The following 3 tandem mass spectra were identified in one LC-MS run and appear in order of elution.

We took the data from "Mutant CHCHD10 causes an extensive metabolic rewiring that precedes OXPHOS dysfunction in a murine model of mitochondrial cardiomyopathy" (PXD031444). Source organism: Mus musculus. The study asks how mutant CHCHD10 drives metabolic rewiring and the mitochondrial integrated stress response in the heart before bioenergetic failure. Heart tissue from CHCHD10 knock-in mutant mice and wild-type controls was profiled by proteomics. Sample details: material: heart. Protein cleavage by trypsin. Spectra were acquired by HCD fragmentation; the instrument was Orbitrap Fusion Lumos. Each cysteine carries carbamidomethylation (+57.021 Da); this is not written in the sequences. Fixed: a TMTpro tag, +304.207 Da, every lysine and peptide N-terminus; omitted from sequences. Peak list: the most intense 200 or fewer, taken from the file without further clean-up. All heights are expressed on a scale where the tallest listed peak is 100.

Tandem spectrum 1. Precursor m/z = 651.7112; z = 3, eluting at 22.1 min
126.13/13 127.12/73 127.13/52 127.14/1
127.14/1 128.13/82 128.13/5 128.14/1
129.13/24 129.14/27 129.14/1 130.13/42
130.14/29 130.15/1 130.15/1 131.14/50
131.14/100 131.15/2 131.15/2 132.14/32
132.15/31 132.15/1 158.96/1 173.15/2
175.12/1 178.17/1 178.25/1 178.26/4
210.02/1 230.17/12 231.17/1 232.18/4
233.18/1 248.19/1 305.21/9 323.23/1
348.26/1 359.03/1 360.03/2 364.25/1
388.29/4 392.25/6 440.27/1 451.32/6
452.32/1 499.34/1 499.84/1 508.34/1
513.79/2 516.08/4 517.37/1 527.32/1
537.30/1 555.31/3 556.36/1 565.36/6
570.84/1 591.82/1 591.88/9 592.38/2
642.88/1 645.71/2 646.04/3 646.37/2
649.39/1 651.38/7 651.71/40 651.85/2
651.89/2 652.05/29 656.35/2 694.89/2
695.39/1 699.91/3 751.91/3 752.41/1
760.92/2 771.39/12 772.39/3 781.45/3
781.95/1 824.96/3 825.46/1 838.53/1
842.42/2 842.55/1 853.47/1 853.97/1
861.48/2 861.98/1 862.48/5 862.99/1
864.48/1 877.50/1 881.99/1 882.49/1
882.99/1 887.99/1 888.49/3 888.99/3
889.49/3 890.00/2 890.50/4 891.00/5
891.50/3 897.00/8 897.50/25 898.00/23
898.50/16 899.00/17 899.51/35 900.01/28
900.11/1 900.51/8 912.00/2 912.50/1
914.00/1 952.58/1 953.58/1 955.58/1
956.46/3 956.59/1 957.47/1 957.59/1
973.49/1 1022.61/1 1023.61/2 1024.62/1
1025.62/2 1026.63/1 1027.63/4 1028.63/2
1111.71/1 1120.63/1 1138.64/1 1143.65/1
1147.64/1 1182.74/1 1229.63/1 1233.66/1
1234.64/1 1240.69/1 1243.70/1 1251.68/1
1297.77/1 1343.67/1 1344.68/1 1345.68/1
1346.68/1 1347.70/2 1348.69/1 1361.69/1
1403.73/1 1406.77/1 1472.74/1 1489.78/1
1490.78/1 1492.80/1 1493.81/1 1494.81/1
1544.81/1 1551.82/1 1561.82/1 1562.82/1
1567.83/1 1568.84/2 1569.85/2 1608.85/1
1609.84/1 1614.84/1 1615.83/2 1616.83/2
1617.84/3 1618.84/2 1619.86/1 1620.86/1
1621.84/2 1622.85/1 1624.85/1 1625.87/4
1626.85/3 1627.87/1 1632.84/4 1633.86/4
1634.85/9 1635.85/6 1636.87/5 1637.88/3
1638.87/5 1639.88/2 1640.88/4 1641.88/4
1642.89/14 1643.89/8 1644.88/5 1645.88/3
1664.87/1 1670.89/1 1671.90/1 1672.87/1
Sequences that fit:
* SYTDANKNK [very high, 99%]
Peaks accounted for: reporter ion 126.13 | reporter ion 127.12 | reporter ion 127.13 | reporter ion 127.14 | reporter ion 127.14 | reporter ion 128.13 | reporter ion 128.13 | reporter ion 128.14 | reporter ion 129.13 | reporter ion 129.14 | reporter ion 129.14 | reporter ion 130.13 | reporter ion 130.14 | reporter ion 130.15 | reporter ion 131.14 | reporter ion 131.14 | reporter ion 131.15 | reporter ion 132.14 | reporter ion 132.15 | reporter ion 132.15 | tag ion 305.21 | a1 364.25 | b1 392.25 | y1 451.32 | y1 iso1 452.32 | y3^2+ 499.34 | y3^2+ iso1 499.84 | a2 527.32 | b2-18 537.30 | b2 555.31 | y4^2+ 556.36 | y2 565.36 | y5^2+ 591.88 | y5^2+ iso1 592.38 | p-18^3+ 645.71 | p-17^3+ 646.04 | p-17^3+ iso1 646.37 | y6^2+ 649.39 | p^3+ 651.71 | p^3+ iso1 652.05 | b3 656.35 | b7^2+ 694.89 | b7^2+ iso1 695.39 | y7^2+ 699.91 | b8^2+ 751.91 | b8^2+ iso1 752.41 | b4 771.39 | b4 iso1 772.39 | y8^2+ 781.45 | y8^2+ iso1 781.95 | b5 842.42 | b6 956.46 | b6 iso1 957.47 | y4 1111.71 | y5 1182.74 | y6 1297.77

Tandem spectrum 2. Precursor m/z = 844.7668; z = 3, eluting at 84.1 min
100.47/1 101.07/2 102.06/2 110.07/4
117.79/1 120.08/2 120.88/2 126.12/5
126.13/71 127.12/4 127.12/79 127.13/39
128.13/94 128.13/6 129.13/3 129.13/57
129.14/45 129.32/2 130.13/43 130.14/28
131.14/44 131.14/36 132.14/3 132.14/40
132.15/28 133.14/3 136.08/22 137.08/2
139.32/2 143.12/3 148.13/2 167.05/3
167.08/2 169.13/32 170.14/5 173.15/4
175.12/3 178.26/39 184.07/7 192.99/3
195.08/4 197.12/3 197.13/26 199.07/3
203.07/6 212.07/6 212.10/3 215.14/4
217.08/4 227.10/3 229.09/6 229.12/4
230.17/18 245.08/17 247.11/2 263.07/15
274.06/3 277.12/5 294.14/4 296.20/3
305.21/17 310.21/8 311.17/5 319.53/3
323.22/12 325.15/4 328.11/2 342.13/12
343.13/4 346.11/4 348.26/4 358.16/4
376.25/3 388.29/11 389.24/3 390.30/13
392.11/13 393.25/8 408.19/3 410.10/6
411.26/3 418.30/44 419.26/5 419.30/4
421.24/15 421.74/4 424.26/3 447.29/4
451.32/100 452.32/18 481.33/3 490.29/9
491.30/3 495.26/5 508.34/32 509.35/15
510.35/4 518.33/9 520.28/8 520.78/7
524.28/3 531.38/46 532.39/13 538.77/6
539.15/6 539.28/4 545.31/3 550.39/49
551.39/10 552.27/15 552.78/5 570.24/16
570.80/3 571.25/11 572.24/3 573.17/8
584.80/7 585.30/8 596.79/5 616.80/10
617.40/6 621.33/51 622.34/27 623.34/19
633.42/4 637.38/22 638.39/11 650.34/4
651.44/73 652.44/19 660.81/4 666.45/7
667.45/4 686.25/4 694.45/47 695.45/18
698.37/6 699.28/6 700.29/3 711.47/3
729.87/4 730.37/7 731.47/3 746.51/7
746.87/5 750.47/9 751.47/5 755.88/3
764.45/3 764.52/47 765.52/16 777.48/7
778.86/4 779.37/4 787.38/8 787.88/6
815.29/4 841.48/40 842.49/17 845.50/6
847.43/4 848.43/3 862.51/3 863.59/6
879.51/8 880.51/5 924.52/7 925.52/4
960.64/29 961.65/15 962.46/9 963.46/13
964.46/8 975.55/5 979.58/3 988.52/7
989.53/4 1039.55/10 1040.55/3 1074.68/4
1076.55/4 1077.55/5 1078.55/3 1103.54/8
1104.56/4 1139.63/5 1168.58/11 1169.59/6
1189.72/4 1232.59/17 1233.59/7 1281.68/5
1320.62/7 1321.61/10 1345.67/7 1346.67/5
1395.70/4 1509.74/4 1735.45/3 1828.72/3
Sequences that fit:
* NAMPEDIDEYAVEIEGK at M+1 [very high, 99%]
Peaks accounted for: Imm-E 102.06 | reporter ion 126.12 | reporter ion 126.13 | reporter ion 127.12 | reporter ion 127.12 | reporter ion 127.13 | reporter ion 128.13 | reporter ion 128.13 | reporter ion 129.13 | reporter ion 129.13 | reporter ion 129.14 | reporter ion 130.13 | reporter ion 130.14 | reporter ion 131.14 | reporter ion 131.14 | reporter ion 132.14 | reporter ion 132.14 | reporter ion 132.15 | reporter ion 133.14 | Imm-Y 136.08 | Imm-Y iso1 137.08 | tag ion 305.21 | int PED 342.13 | int PED iso1 343.13 | int EDI 358.16 | b1 419.26 | y1 451.32 | y1 iso1 452.32 | b2 490.29 | b2 iso1 491.30 | y2 508.34 | y2 iso1 509.35 | y2 iso2 510.35 | int PEDID 570.24 | int PEDID iso1 571.25 | b3 621.33 | b3 iso1 622.34 | y3 637.38 | y3 iso1 638.39 | int PEDIDE 699.28 | y4 750.47 | y4 iso1 751.47 | b5 847.43 | y5 879.51 | y5 iso1 880.51 | b6 962.46 | b6 iso1 963.46

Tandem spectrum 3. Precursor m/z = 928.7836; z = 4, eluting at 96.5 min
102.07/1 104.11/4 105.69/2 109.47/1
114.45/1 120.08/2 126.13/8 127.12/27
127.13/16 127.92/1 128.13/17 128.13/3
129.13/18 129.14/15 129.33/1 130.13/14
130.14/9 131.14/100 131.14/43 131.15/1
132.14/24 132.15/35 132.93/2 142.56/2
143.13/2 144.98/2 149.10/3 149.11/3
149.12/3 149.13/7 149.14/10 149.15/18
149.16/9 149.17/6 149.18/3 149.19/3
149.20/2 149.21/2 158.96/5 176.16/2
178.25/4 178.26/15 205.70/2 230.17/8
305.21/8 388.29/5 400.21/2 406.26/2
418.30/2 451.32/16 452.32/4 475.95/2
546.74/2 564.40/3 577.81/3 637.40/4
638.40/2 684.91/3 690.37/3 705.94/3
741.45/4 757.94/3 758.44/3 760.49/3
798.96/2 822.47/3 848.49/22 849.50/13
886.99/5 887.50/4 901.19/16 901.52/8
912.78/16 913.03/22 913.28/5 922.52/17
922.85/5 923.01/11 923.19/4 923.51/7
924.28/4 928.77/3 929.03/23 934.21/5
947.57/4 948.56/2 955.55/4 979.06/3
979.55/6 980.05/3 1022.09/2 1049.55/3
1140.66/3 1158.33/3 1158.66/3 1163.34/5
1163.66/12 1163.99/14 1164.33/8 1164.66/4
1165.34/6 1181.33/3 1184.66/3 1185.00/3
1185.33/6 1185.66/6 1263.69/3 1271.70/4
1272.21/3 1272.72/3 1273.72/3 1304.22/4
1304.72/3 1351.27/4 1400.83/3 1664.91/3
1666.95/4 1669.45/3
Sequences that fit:
* TLQILRENLEEEAIIM[Oxidation]KDVPNWK at M+1 [very high, 99%]
Peaks accounted for: reporter ion 126.13 | reporter ion 127.12 | reporter ion 127.13 | reporter ion 128.13 | reporter ion 128.13 | reporter ion 129.13 | reporter ion 129.14 | reporter ion 130.13 | reporter ion 130.14 | reporter ion 131.14 | reporter ion 131.14 | reporter ion 131.15 | reporter ion 132.14 | reporter ion 132.15 | tag ion 305.21 | b1 406.26 | y1 451.32 | y1 iso1 452.32 | y2 637.40 | y2 iso1 638.40 | b9-17^2+ 684.91 | b10^2+ 757.94 | b10^2+ iso1 758.44 | b4 760.49 | b11^2+ 822.47 | y4 848.49 | y4 iso1 849.50 | b12^2+ 886.99 | b12^2+ iso1 887.50 | b13^2+ 922.52 | b13^2+ iso1 923.01 | b13^2+ iso2 923.51 | p-17^4+ 924.28 | y5 947.57 | b14^2+ 979.06 | b14^2+ iso1 979.55 | b14^2+ iso2 980.05